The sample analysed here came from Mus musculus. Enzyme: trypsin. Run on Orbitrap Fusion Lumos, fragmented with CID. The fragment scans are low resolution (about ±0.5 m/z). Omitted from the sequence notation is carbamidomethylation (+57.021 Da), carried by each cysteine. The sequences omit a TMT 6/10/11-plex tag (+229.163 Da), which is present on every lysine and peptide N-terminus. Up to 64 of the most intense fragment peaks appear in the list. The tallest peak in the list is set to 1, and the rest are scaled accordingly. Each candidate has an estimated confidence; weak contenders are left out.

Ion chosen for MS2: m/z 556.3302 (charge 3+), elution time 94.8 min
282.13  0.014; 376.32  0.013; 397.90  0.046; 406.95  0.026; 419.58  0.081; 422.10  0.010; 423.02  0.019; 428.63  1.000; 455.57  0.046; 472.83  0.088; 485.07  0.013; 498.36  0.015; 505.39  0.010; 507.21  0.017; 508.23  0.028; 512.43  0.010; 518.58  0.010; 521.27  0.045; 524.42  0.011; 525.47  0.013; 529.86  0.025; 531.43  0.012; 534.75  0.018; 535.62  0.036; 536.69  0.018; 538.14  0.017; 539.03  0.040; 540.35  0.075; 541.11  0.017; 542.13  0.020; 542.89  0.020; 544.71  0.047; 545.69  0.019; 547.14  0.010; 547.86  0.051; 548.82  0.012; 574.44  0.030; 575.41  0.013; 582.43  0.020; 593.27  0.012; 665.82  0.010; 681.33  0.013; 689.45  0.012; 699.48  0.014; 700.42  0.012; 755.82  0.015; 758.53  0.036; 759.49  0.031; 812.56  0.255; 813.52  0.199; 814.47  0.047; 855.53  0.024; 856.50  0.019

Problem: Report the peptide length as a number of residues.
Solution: It has 12 residues.

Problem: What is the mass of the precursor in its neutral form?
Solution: Result 1665.969 Da; calc: (m/z − 1.00728) × 3.

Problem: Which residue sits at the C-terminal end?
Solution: K (lysine).

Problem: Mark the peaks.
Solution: y3+ 574.44 | y5+ 758.53 | y6+ 855.53 | y6++ 428.63 | y8++ 535.62 | b6+ 812.56 | b6++ 406.95 | b7++ 455.57 | y6-H2O++ 419.58 | b6-H2O++ 397.90 | y3+ isotope 575.41

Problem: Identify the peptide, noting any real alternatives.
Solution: EAPATLPPSPTK (almost certain, 98%)

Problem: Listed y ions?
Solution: y3, y5, y6 and y8.

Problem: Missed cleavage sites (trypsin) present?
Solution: Missed cleavages: none.

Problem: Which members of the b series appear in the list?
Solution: b6 and b7.